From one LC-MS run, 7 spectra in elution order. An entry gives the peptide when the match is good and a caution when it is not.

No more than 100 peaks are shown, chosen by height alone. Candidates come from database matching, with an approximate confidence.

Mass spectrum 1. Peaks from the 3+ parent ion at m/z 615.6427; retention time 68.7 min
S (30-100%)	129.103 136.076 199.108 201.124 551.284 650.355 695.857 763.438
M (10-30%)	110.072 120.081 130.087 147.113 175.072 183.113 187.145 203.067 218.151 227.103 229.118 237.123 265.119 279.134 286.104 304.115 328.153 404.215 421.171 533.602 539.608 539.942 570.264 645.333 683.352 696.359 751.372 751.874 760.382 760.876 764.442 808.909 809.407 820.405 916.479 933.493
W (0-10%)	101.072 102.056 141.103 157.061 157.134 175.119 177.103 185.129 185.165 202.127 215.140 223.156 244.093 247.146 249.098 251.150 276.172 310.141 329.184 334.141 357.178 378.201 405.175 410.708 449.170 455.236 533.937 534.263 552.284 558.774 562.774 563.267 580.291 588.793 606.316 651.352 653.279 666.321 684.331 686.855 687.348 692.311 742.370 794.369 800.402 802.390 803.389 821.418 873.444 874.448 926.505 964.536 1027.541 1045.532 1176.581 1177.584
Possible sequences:
- DLPETLNELHLDH(cam)NK (75%)
Observed mass: 1843.906 Da
Fragment matches:
m/z 147.113: y1+
m/z 455.236: y3+
m/z 570.264: y4+
m/z 683.352: y5+
m/z 820.405: y6+
m/z 410.708: y6++
m/z 933.493: y7+
m/z 1176.581: y9+
m/z 588.793: y9++
m/z 645.333: y10++
m/z 760.382: y12++
m/z 808.909: y13++
m/z 539.608: y13+++
m/z 229.118: b2+
m/z 695.857: b12++
m/z 129.103: y1-H2O+
m/z 130.087: y1-NH3+
m/z 666.321: y5-NH3+
m/z 802.390: y6-H2O+
m/z 686.855: y11-H2O++
m/z 687.348: y11-NH3++
m/z 751.372: y12-H2O++
m/z 800.402: y13-NH3++
m/z 201.124: a2+
m/z 310.141: int PET-H2O
m/z 328.153: int PET
m/z 329.184: int TLN
m/z 357.178: int LNE
m/z 102.056: E immonium
m/z 110.072: H immonium
m/z 202.127: a2+ iso1
m/z 539.942: y13+++ iso1
m/z 696.359: b12++ iso1
m/z 751.874: y12-H2O++ iso1
m/z 803.389: y6-H2O+ iso1
m/z 809.407: y13++ iso1
m/z 1177.584: y9+ iso1

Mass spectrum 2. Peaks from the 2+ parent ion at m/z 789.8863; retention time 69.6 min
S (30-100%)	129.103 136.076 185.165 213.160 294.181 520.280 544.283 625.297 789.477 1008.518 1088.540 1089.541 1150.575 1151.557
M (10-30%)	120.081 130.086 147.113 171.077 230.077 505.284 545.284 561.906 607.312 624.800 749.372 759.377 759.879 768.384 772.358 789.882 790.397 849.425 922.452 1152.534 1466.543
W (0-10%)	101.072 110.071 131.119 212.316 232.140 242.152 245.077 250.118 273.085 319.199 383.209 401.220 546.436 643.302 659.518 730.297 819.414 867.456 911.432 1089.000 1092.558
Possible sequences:
- (carb)-EGAKDIDISSPEFK (80%)
Observed mass: 1577.758 Da
Fragment matches:
m/z 147.113: y1+
m/z 294.181: y2+
m/z 520.280: y4+
m/z 607.312: y5+
m/z 922.452: y8+
m/z 1150.575: y10+
m/z 230.077: b2+
m/z 772.358: b7+
m/z 643.302: b12++
m/z 129.103: y1-H2O+
m/z 130.086: y1-NH3+
m/z 120.081: F immonium

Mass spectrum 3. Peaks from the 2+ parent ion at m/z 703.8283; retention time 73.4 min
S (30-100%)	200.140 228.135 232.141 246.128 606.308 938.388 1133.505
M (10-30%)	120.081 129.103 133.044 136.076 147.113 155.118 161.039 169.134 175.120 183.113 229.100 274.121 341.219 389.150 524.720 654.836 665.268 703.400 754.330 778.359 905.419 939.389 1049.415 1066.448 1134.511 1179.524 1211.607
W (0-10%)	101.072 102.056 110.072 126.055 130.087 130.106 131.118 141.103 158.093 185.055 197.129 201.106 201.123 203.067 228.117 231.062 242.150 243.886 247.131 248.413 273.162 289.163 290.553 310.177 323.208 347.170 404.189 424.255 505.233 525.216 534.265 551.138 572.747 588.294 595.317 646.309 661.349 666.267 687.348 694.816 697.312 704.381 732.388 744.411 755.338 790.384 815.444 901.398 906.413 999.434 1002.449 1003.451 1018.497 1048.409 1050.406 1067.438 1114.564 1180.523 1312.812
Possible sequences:
- C(cam)IDIDEC(cam)LVNR (85%)
Calculated mass: 1405.6330 Da; Cleavages seen: 7 of 10; Observed mass: 1405.642 Da; Stretches of unproven order: C1-I2, C7-V9
Fragment matches:
m/z 175.120: y1+
m/z 289.163: y2+
m/z 661.349: y5+
m/z 790.384: y6+
m/z 905.419: y7+
m/z 1018.497: y8+
m/z 274.121: b2+
m/z 389.150: b3+
m/z 158.093: y1-NH3+
m/z 133.044: a1+
m/z 246.128: a2+
m/z 694.816: p-H2O++
m/z 102.056: E immonium
m/z 247.131: a2+ iso1

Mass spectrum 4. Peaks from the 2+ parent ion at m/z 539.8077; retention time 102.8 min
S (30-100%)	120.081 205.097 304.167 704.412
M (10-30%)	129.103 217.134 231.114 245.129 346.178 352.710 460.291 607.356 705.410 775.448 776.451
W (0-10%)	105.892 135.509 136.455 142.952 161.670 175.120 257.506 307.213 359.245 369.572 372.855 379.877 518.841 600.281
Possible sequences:
- FGVAPFTIAR (99%)
Calculated mass: 1077.5971 Da; Cleavages seen: 7 of 9; Observed mass: 1077.601 Da; Stretches of unproven order: F1-G2, I8-A9
Fragment matches:
m/z 175.120: y1+
m/z 359.245: y3+
m/z 460.291: y4+
m/z 607.356: y5+
m/z 704.412: y6+
m/z 352.710: y6++
m/z 775.448: y7+
m/z 205.097: b2+
m/z 304.167: b3+
m/z 217.134: int PF-CO
m/z 245.129: int PF
m/z 346.178: int PFT
m/z 120.081: F immonium
m/z 705.410: y6+ iso1
m/z 776.451: y7+ iso1

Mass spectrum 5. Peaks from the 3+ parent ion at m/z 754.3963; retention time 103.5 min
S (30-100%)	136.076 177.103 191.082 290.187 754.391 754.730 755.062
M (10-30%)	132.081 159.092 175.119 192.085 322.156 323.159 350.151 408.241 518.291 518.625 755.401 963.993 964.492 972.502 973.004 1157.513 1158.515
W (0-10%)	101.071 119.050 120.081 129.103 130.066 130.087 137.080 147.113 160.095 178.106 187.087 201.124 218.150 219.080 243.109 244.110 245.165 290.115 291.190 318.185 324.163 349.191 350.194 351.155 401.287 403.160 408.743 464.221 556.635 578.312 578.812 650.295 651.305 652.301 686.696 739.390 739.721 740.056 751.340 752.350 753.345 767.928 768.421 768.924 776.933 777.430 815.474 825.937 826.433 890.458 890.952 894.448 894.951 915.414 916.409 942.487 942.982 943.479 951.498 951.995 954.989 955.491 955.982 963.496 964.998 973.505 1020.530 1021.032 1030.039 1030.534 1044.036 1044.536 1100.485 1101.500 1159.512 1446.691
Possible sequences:
- (cam)-FIFEDQIRPQDREELLR (50%)
Observed mass: 2260.167 Da
Fragment matches:
m/z 175.119: y1+
m/z 401.287: y3+
m/z 815.474: y6+
m/z 408.241: y6++
m/z 578.312: y9++
m/z 776.933: y12++
m/z 972.502: y15++
m/z 318.185: b2+
m/z 1446.691: b11+
m/z 1044.036: b16++
m/z 767.928: y12-H2O++
m/z 768.421: y12-NH3++
m/z 825.937: y13-NH3++
m/z 890.458: y14-NH3++
m/z 963.496: y15-H2O++
m/z 963.993: y15-NH3++
m/z 1020.530: y16-NH3++
m/z 177.103: a1+
m/z 290.187: a2+
m/z 754.391: p+++
m/z 101.071: Q immonium
m/z 120.081: F immonium
m/z 178.106: a1+ iso1
m/z 291.190: a2+ iso1
m/z 408.743: y6++ iso1
m/z 578.812: y9++ iso1
m/z 754.730: p+++ iso1
m/z 755.062: p+++ iso2
m/z 755.401: p+++ iso3
m/z 768.924: y12-NH3++ iso1
m/z 777.430: y12++ iso1
m/z 826.433: y13-NH3++ iso1
m/z 890.952: y14-NH3++ iso1
m/z 964.492: y15-NH3++ iso1
m/z 964.998: y15-NH3++ iso2
m/z 973.004: y15++ iso1
m/z 973.505: y15++ iso2
m/z 1021.032: y16-NH3++ iso1
m/z 1044.536: b16++ iso1

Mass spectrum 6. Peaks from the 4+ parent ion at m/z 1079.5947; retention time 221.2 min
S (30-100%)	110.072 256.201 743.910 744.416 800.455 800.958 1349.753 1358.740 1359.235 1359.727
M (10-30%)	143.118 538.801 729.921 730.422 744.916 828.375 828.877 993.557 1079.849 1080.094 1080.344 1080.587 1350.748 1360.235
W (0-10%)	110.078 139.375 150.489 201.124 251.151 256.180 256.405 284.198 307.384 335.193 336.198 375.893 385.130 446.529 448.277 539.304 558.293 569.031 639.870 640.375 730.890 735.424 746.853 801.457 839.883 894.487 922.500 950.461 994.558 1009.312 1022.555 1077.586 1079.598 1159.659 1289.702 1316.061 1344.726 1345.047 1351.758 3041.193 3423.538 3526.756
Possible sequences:
- (cam)-LLSHC(cam)LLVTLAAHLPAEFTPAVHASLDKFLASVSTVLTSK (20%)
- LLSH(cam)C(cam)LLVTLAAHLPAEFTPAVHASLDKFLASVSTVLTSK (10%)
The fragments leave the site open.
Observed mass: 4314.350 Da
Fragment matches, taking the likeliest candidate:
m/z 335.193: y3+
m/z 448.277: y4+
m/z 735.424: y7+
m/z 1358.740: y26++
m/z 1344.726: y38+++
m/z 284.198: b2+
m/z 894.487: b7+
m/z 993.557: b8+
m/z 639.870: b11++
m/z 1349.753: b12+
m/z 743.910: b13++
m/z 800.455: b14++
m/z 1022.555: b18++
m/z 1077.586: y21-NH3++
m/z 538.801: b9-H2O++
m/z 143.118: a1+
m/z 256.201: a2+
m/z 1079.598: p++++
m/z 201.124: int LS
m/z 251.151: int HL
m/z 385.130: int SHC(cam)
m/z 110.072: H immonium
m/z 539.304: b9-H2O++ iso1
m/z 640.375: b11++ iso1
m/z 744.416: b13++ iso1
m/z 744.916: b13++ iso2
m/z 800.958: b14++ iso1
m/z 801.457: b14++ iso2
m/z 994.558: b8+ iso1
m/z 1079.849: p++++ iso1
m/z 1080.094: p++++ iso2
m/z 1080.344: p++++ iso3
m/z 1350.748: b12+ iso1
m/z 1351.758: b12+ iso2
m/z 1359.235: y26++ iso1
m/z 1359.727: y26++ iso2
m/z 1360.235: y26++ iso3

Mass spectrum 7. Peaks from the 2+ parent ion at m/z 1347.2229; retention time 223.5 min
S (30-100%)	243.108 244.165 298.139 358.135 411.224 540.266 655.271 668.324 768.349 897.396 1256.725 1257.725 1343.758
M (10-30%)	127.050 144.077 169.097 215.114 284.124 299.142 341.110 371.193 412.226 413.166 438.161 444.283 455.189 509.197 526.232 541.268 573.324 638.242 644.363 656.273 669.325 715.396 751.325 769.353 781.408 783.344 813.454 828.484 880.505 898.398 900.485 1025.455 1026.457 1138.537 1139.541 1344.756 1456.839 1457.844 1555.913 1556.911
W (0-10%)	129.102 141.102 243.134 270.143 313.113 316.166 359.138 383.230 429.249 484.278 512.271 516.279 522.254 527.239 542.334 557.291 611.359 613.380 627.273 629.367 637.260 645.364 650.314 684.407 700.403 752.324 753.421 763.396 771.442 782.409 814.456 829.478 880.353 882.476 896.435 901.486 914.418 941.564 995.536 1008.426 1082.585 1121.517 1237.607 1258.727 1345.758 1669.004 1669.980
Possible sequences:
- (cam)-NADPAELEQIVLSPAFILAAESLPK (60%)
Observed mass: 2692.431 Da
Fragment matches:
m/z 244.165: y2+
m/z 444.283: y4+
m/z 573.324: y5+
m/z 644.363: y6+
m/z 715.396: y7+
m/z 828.484: y8+
m/z 941.564: y9+
m/z 1256.725: y12+
m/z 1343.758: y13+
m/z 1456.839: y14+
m/z 1555.913: y15+
m/z 1669.004: y16+
m/z 243.108: b2+
m/z 358.135: b3+
m/z 455.189: b4+
m/z 655.271: b6+
m/z 768.349: b7+
m/z 897.396: b8+
m/z 1025.455: b9+
m/z 1138.537: b10+
m/z 1237.607: b11+
m/z 129.102: y1-H2O+
m/z 341.110: b3-NH3+
m/z 438.161: b4-NH3+
m/z 509.197: b5-NH3+
m/z 637.260: b6-H2O+
m/z 638.242: b6-NH3+
m/z 751.325: b7-NH3+
m/z 1008.426: b9-NH3+
m/z 1121.517: b10-NH3+
m/z 144.077: a1+
m/z 215.114: a2+
m/z 627.273: a6+
m/z 141.102: int PA-CO
m/z 169.097: int PA
m/z 243.134: int EL
m/z 284.124: int ADP
m/z 298.139: int PAE
m/z 316.166: int PAF
m/z 371.193: int LEQ
m/z 411.224: int PAEL
m/z 413.166: int DPAE
m/z 429.249: int PAFI
m/z 484.278: int LEQI
m/z 540.266: int PAELE
m/z 542.334: int PAFIL
m/z 668.324: int PAELEQ
m/z 299.142: int PAE iso1
m/z 359.138: b3+ iso1
m/z 412.226: int PAEL iso1
m/z 541.268: int PAELE iso1
m/z 645.364: y6+ iso1
m/z 656.273: b6+ iso1
m/z 669.325: int PAELEQ iso1
m/z 752.324: b7-NH3+ iso1
m/z 769.353: b7+ iso1
m/z 898.398: b8+ iso1
m/z 1026.457: b9+ iso1
m/z 1139.541: b10+ iso1
m/z 1257.725: y12+ iso1
m/z 1258.727: y12+ iso2
m/z 1344.756: y13+ iso1
m/z 1345.758: y13+ iso2
m/z 1457.844: y14+ iso1
m/z 1556.911: y15+ iso1

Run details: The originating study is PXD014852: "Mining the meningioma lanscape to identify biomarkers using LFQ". The biological material was derived from Homo sapiens. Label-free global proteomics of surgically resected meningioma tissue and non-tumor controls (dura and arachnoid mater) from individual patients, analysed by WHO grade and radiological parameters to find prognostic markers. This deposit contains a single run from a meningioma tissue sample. The sample: material: brain tumor tissue; clinical group: meningioma. Proteolysis: trypsin. Recorded with HCD fragmentation (instrument: Q Exactive).